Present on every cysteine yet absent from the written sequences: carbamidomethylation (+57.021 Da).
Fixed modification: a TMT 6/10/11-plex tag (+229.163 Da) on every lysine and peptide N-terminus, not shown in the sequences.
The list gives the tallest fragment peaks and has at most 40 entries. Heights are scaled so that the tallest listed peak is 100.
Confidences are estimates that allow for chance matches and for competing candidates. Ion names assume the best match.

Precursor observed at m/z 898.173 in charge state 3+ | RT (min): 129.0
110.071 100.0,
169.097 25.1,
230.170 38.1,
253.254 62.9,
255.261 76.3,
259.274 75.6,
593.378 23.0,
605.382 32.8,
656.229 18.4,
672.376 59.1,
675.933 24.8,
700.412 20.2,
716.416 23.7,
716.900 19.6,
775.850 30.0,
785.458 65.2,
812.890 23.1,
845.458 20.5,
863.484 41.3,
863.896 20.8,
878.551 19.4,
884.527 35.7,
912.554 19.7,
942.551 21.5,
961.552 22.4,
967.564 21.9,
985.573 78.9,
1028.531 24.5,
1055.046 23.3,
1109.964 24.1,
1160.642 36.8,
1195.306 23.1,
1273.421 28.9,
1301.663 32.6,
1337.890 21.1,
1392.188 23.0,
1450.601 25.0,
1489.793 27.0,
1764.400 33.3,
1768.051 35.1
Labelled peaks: y4 605.382 | y7 +VQE 961.552 | y9 +QA 1160.642 | b4 672.376 | b5 +L 785.458 | b6 +V 884.527 | b7 +T 985.573 | y5-H2O 716.416 | y6-NH3 845.458 | b7-H2O 967.564 | imm(H) 110.071 | whole tag 230.170
What it could be:
  LEAELVTHEPAIQAVQETGAK [strong]
Mods: only the fixed ones | Calculated mass: 2691.4849 Da | Bond coverage: 7 of 20 | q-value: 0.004 | Protein's organism: Mytilus galloprovincialis | Observed mass: 2691.497 Da | Order not fixed by the main ion series: L1-E4, H8-I12, Q13-A14, V15-E17, T18-K21

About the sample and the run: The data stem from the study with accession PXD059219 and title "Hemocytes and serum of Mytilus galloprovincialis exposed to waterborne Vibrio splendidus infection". This one is from Mytilus galloprovincialis. Hemolymph pools centrifuged into hemocytes and serum; urea/thiourea/CHAPS lysis, acetone precipitation, TCEP/IAA, trypsin digestion; TMT-10plex labelling (5 control, 5 infected), high-pH reversed-phase fractionation into 8 fractions; nanoLC-MS/MS on LTQ-Orbitrap Elite. Recorded for this sample: run type: fraction series; material: hemocytes; tmt mix: 5 control and 5 Vibrio splendidus infected pools; fraction: high pH fraction 4. The digesting enzyme was trypsin. MS used: LTQ Orbitrap Elite.